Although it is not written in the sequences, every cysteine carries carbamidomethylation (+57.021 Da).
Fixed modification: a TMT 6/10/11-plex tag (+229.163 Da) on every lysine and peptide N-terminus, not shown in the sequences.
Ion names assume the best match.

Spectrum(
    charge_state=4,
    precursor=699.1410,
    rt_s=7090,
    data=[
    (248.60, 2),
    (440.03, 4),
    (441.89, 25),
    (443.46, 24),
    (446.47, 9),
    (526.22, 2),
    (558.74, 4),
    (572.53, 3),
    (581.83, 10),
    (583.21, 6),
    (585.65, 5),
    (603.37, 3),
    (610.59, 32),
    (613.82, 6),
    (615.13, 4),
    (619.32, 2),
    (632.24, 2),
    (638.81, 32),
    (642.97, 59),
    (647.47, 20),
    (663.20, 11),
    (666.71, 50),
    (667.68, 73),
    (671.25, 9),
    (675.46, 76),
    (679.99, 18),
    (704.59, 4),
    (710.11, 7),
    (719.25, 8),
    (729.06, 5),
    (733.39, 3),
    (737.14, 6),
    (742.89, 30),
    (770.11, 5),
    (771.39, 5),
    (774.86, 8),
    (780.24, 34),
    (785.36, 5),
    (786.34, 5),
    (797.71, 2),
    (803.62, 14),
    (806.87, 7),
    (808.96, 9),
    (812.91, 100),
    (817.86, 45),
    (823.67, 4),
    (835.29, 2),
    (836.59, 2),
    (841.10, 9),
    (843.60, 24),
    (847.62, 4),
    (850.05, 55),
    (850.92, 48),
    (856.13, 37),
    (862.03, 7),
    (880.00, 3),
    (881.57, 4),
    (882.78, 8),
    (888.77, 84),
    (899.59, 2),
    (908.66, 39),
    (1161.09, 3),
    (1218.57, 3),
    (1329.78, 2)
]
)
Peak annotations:
- 675.46: b15³⁺
- 667.68: b8²⁺
- 642.97: b15-H3PO4³⁺
- 850.05: b20³⁺
- 808.96: y15²⁺
- 786.34: b12-H3PO4²⁺
- 881.57: b5-H2O
- 1161.09: b18²⁺
Proposed sequence: KGPASPT[Phospho]RPAAPRPTEAPLLDL
ID confidence: 45%
Also possible: KGPAS[Phospho]PTRPAAPRPTEAPLLDL (35%); KGPASPTRPAAPRPT[Phospho]EAPLLDL (10%)
Same sequence; the site is what is uncertain.
Protein: Isoform 6 of Dynamin-1 (Dnm1, P39053-6)
Measured neutral mass: 2792.535 Da

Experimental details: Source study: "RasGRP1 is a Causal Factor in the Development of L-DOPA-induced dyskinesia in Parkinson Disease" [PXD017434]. The sample was obtained from Mus musculus. Striatum lysed in RIPA, acetone precipitated, reduced/alkylated, trypsin digested, TMT labelled and pooled; phosphopeptides enriched with Fe-NTA; nanoLC on PepMap C18 (240 min gradient), Orbitrap Fusion SPS-MS3. The digest was prepared with trypsin. Data were collected with CID fragmentation on Orbitrap Fusion. Expect fragment mass errors of up to 0.5 m/z.